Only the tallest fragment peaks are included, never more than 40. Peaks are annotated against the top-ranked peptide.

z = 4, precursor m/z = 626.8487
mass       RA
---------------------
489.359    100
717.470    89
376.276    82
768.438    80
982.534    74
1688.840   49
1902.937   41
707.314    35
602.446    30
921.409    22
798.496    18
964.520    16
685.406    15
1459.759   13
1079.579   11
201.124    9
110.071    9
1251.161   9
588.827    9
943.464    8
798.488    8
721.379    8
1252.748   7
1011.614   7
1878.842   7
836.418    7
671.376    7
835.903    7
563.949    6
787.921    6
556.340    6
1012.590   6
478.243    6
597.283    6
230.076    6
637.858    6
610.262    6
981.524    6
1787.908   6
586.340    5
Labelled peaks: 489.359: y2; 717.470: y4; 376.276: y1; 982.534: b6; 1688.840: b12; 1902.937: b14; 707.314: internal-PPPWND; 602.446: y3; 964.520: b6-H2O; 1459.759: b10; 1079.579: b7; 110.071: imm H; 588.827: b8^2; 943.464: b14-NH3^2; 721.379: b10-H2O^2; 836.418: b12-NH3^2; 478.243: internal-PPPW; 230.076: internal-ND; 610.262: internal-PPWND; 1787.908: b13
Match: ETAHWK[TMT6plex]PPPWNDVDILK[TMT6plex] (prob. 99%)
Modified residues: a TMT 6/10/11-plex tag on K6 and a TMT 6/10/11-plex tag on K17
Chemical formula: C112[13C]8H180N26[15N]2O30
Calculated monoisotopic mass: 2503.3629 Da
Precursor mass error: +1.1 ppm
Share of listed intensity explained: 71%
Protein's organism: Mus musculus
Observed mass: 2503.366 Da
Order not fixed by the main ion series: E1-K6, P9-W10, N11-D12

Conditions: In terms of species, the sample is from Mus musculus. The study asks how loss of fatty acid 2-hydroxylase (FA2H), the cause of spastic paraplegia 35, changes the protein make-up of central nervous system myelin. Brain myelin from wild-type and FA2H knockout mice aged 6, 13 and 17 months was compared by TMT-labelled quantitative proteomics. Sample details: material: brain myelin; mixed conditions: wild type and FA2H knockout at 6, 13 and 17 months. The proteins underwent trypsin digestion. The data come from LTQ Orbitrap Velos. These are deconvoluted peaks, so an ion of higher charge, the precursor included, can appear at its 1+ m/z.